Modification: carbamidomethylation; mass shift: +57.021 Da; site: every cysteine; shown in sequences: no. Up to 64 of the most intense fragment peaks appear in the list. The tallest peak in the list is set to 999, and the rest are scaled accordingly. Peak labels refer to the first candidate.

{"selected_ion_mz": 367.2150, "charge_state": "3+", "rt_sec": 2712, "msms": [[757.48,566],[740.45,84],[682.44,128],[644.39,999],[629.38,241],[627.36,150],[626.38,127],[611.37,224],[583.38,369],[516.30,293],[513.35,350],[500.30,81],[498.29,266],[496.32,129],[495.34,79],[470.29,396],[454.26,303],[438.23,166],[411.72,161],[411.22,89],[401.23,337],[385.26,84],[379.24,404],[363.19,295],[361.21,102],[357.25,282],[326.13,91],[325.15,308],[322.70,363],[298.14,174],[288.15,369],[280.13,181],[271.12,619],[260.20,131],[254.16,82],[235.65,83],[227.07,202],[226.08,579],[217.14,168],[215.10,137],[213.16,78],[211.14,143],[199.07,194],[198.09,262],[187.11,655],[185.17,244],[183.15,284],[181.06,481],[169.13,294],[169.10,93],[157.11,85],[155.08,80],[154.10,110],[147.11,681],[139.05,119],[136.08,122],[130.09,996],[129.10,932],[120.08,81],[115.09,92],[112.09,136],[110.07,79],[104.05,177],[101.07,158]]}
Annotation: 147.11 = y1, 260.20 = y2, 357.25 = y3, 513.35 = y4, 644.39 = y5, 322.70 = y5²⁺, 757.48 = y6, 379.24 = y6²⁺, 129.10 = y1-H2O, 130.09 = y1-NH3, 495.34 = y4-H2O, 496.32 = y4-NH3, 627.36 = y5-NH3, 740.45 = y6-NH3, 226.08 = b2-H2O, 227.07 = b2-NH3, 325.15 = b3-H2O, 326.13 = b3-NH3, 438.23 = b4-H2O, 363.19 = b6-H2O²⁺, 411.72 = b7-H2O²⁺, 101.07 = a1, 361.21 = prec-H2O³⁺, 183.15 = int. PL-CO, 185.17 = int. VL-CO, 187.11 = int. DV-CO, 211.14 = int. PL, 213.16 = int. VL, 215.10 = int. DV, 254.16 = int. RP, 288.15 = int. MR, 401.23 = int. LMR, 498.29 = int. LMRP, 500.30 = int. VLMR, 104.05 = imm. M, 112.09 = imm. R-NH3
Best hit: QDVLMRPLK
P(correct): 99%
Next best: -
Modifications: none | Intensity explained: 67% | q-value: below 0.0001 | Species: Mus musculus | Residues whose order the peaks leave open: Q1-V3

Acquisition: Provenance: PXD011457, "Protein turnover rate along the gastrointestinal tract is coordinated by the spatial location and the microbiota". The sample originates from Mus musculus. Experimental condition: fraction: SAX fraction pH 11. The digest was prepared with trypsin. Fragmentation mode: HCD.